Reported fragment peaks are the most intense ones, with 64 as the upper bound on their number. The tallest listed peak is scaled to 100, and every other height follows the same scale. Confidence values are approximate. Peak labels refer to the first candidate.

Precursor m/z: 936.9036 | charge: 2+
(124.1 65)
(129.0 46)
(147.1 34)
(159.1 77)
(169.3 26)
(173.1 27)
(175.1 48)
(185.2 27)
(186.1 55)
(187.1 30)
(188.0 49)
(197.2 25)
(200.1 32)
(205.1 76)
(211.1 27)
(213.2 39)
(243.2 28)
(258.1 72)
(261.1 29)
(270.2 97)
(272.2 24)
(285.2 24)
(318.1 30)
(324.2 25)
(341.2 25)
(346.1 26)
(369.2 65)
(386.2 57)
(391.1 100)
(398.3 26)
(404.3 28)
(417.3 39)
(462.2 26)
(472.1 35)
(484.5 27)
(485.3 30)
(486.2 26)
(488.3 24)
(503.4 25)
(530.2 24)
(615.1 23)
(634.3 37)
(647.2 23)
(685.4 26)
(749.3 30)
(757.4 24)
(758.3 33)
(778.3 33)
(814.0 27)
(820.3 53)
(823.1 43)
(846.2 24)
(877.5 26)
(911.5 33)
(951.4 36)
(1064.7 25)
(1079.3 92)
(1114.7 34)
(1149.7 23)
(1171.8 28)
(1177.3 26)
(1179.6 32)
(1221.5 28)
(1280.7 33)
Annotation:
147.1  y1
404.3  y3
503.4  y4
634.3  y5
749.3  y6
820.3  y7
951.4  y8
1179.6  y10
1280.7  y11
205.1  b2
391.1  b3
462.2  b4
129.0  y1-H2O
485.3  y4-H2O
1221.5  b11-H2O
159.1  imm W
Candidate peptides:
* GM[Oxidation]WAMTDLMADMVEQK (very high)
Modified residues: oxidation on M2 | Precursor mass error: +0.0 ppm | Intensity explained: 29% | Backbone bonds with an ion: 12 of 15 | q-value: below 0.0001 | Organism: Mycolicibacterium smegmatis | Order taken from the database: G1-M2, D7-L8, E14-Q15

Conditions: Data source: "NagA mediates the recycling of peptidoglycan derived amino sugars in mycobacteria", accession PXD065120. Derived from Mycolicibacterium smegmatis. Sample conditions: material: whole cells; medium: Middlebrook 7H9; time: mid-exponential phase (OD600 0.8); genotype: nagA deletion mutant. Protein digestion was performed with trypsin. Instrument = Orbitrap Fusion. Fragment m/z values are accurate only to about 0.5.